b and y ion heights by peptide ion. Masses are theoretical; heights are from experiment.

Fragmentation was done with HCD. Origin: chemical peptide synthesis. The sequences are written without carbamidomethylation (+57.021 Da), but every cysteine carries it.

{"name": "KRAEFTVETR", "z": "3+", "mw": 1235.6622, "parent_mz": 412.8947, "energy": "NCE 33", "mass": [175.12, 243.15, 276.17, 285.20, 316.68, 367.20, 405.21, 485.28, 504.28, 605.33, 632.35, 733.40, 752.39], "height": [0.410, 0.040, 0.400, 0.030, 0.040, 0.030, 1.000, 0.270, 0.800, 0.370, 0.140, 0.110, 0.040], "annotation": ["y1", "b4^2+", "y2", "b2", "b5^2+", "b6^2+", "y3", "b4", "y4", "y5", "b5", "b6", "y6"]}

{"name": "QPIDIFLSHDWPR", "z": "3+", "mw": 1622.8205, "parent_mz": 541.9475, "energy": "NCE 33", "mass": [175.12, 272.17, 339.20, 355.67, 399.19, 455.73, 458.25, 529.26, 573.28, 585.81, 643.32, 699.86, 710.34, 797.37, 910.45, 1057.52, 1170.61, 1285.63], "height": [0.164, 0.286, 0.014, 0.449, 0.443, 0.274, 0.896, 0.490, 0.587, 0.168, 0.224, 0.065, 0.422, 1.000, 0.448, 0.308, 0.016, 0.028], "annotation": ["y1", "y2", "b3", "y5^2+", "y6^2+", "y7^2+", "y3", "y8^2+", "y4", "y9^2+", "y10^2+", "y11^2+", "y5", "y6", "y7", "y8", "y9", "y10"]}

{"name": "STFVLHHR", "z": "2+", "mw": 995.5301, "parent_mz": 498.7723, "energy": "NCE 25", "mass": [175.12, 189.09, 281.66, 312.18, 331.20, 336.16, 404.73, 435.22, 449.24, 455.26, 548.31, 562.32, 661.39, 685.37, 808.46, 822.43], "height": [0.250, 0.230, 0.070, 0.380, 0.190, 0.320, 1.000, 0.300, 0.710, 0.210, 0.080, 0.900, 0.480, 0.150, 0.400, 0.120], "annotation": ["y1", "b2", "y4^2+", "y2", "y5^2+", "b3", "y6^2+", "b4", "y3", "y7^2+", "b5", "y4", "y5", "b6", "y6", "b7"]}

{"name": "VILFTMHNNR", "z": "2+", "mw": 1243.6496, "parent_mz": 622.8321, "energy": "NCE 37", "mass": [175.12, 213.16, 326.24, 336.16, 386.68, 403.20, 460.21, 516.76, 540.26, 671.30, 772.35, 919.42, 1032.50], "height": [0.810, 1.000, 0.140, 0.120, 0.140, 0.190, 0.200, 0.130, 0.400, 0.270, 0.910, 0.940, 0.760], "annotation": ["y1", "b2", "b3", "y5^2+", "y6^2+", "y3", "y7^2+", "y8^2+", "y4", "y5", "y6", "y7", "y8"]}

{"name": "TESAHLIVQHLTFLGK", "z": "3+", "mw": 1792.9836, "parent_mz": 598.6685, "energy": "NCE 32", "mass": [147.11, 159.11, 204.13, 231.10, 317.22, 318.13, 320.16, 376.70, 408.24, 464.29, 521.81, 526.23, 558.79, 565.33, 578.35, 615.34, 634.89, 639.31, 665.86, 678.42, 703.42, 738.94, 752.39, 782.45, 795.94, 815.48, 846.98, 851.46, 943.54, 979.52, 1042.60, 1155.69, 1268.77], "height": [0.650, 0.450, 0.700, 0.800, 0.300, 0.150, 0.050, 0.050, 0.400, 0.250, 0.200, 0.250, 0.400, 0.900, 0.200, 0.300, 0.300, 0.500, 0.300, 0.650, 0.550, 0.150, 0.450, 1.000, 0.050, 0.600, 0.150, 0.350, 0.200, 0.500, 0.300, 0.250, 0.150], "annotation": ["y1", "y3^2+", "y2", "b2", "y3", "b3", "b6^2+", "b7^2+", "y7^2+", "y4", "y9^2+", "b5", "b10^2+", "y5", "y10^2+", "b11^2+", "y11^2+", "b6", "b12^2+", "y6", "y12^2+", "y13^2+", "b7", "y14^2+", "b14^2+", "y7", "y15^2+", "b8", "y8", "b9", "y9", "y10", "y11"]}